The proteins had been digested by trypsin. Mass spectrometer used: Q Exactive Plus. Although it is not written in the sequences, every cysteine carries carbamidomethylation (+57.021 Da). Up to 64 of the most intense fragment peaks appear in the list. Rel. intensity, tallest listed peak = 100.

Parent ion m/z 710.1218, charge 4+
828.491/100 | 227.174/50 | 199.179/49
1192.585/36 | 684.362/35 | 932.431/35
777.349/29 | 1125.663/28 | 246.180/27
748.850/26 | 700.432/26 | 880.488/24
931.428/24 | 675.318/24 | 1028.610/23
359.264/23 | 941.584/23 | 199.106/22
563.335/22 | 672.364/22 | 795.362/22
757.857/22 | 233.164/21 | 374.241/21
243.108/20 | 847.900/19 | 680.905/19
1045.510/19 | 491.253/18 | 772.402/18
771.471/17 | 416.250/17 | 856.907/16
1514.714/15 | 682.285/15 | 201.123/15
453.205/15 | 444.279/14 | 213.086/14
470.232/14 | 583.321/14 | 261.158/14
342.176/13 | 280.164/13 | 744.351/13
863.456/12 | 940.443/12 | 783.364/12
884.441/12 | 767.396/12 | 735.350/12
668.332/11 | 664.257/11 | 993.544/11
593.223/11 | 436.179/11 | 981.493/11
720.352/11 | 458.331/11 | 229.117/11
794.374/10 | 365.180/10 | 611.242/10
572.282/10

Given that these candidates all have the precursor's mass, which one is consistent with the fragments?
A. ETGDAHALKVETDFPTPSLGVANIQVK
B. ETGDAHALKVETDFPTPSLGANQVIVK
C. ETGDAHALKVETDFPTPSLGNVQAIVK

Best fit: B
Matches among the b and y ions: 14 for A, 16 for B and 14 for C.

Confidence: firm, 99%
Fragment annotation:
mz,ion
828.491,y8
777.349,b8-H2O
1125.663,y11
246.180,y2
748.850,b14-H2O^2+
700.432,y6
675.318,b13-H2O^2+
1028.610,y10
359.264,y3
941.584,y9
199.106,int(PT)
563.335,y11^2+
795.362,b8
757.857,b14^2+
243.108,int(NQ)
847.900,b16-H2O^2+
771.471,y7
856.907,b16^2+
1514.714,b14
682.285,b7
201.123,int(SL)
213.086,b2-H2O
342.176,int(NQV)
940.443,b18-NH3^2+
593.223,b6-H2O
458.331,y4
229.117,int(VE)
611.242,b6